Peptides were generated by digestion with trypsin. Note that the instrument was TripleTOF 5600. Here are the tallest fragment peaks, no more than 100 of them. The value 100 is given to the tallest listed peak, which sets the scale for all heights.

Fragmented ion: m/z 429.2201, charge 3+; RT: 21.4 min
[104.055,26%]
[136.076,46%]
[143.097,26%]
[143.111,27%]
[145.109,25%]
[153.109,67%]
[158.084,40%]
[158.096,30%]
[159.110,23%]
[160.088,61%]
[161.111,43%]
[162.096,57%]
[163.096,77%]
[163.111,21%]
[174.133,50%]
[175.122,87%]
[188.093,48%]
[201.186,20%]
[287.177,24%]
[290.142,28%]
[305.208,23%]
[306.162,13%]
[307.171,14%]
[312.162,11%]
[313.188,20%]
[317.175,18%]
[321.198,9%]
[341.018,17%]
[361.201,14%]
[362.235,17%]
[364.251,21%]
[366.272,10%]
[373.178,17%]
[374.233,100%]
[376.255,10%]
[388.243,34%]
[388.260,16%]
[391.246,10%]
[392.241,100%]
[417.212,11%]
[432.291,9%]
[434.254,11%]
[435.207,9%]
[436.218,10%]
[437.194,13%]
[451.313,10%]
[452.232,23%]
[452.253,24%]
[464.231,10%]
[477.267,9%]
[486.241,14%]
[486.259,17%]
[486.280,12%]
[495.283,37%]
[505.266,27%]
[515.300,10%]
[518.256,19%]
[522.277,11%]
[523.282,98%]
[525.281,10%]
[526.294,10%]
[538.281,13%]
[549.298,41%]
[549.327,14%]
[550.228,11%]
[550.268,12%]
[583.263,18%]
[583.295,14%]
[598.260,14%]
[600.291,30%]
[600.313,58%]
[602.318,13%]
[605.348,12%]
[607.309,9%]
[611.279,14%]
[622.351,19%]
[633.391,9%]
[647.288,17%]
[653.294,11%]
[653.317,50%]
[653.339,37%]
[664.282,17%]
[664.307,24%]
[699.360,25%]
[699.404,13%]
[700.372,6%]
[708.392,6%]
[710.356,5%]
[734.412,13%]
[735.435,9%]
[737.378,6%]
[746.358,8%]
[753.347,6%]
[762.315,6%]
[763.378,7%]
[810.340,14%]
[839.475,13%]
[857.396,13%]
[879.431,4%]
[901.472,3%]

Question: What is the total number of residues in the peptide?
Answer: Residue count: 8.

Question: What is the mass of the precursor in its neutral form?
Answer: 1284.638 Da, i.e. (m/z − 1.00728) × 3.

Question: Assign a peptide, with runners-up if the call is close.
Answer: {"[+304.2054]-SMVNLM[+15.9949]DR": "very high"}

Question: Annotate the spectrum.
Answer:
ion	m/z
imm(M)	104.06
y1+	175.12
y2+	290.14
a1+	364.25
b1+	392.24
a2+	495.28
b2-H2O+	505.27
b2+	523.28
y4+	550.27
b3+	622.35
y5-NH3+	647.29
y5+	664.31
y6-NH3+	746.36
y6+	763.38

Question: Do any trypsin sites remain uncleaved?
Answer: No missed sites.